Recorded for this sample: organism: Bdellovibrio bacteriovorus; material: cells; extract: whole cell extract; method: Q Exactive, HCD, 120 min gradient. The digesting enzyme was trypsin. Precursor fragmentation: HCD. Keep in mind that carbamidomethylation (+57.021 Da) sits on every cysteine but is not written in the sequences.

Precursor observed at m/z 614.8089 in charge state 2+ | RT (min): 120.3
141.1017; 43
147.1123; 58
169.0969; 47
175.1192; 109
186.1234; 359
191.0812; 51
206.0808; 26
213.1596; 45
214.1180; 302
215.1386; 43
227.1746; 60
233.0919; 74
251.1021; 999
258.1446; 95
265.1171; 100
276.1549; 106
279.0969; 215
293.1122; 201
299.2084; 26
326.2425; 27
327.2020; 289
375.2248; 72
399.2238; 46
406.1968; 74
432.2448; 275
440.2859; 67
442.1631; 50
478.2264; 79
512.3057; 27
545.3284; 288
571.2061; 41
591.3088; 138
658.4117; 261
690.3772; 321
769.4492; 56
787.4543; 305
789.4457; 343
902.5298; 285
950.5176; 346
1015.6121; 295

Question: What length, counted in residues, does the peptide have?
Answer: It has 10 residues.

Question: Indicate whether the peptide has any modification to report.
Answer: None to report.

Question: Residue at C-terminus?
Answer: Lysine, K.

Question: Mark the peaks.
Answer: 147.1123 is y1 +K, 276.1549 is y2 +E, 375.2248 is y3 +V, 432.2448 is y4 +G, 545.3284 is y5 +L, 658.4117 is y6 +I, 787.4543 is y7 +E, 950.5176 is y8 +Y, 279.0969 is b2 +DY, 442.1631 is b3 +Y, 571.2061 is b4 +E, 258.1446 is y2-H2O, 769.4492 is y7-H2O, 251.1021 is a2, 227.1746 is internal IL, 265.1171 is internal YE-CO, 293.1122 is internal YE, 399.2238 is internal LGVE, 406.1968 is internal YEI

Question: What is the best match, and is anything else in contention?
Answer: DYYEILGVEK
Est. probability: 99%
Apparently also in the isolation window: NVLLVVITSDR (2+), giving 175.1192 is y1, 214.1180 is b2, 327.2020 is b3, 440.2859 is b4, 478.2264 is y4, 591.3088 is y5, 690.3772 is y6, 789.4457 is y7, 902.5298 is y8, 1015.6121 is y9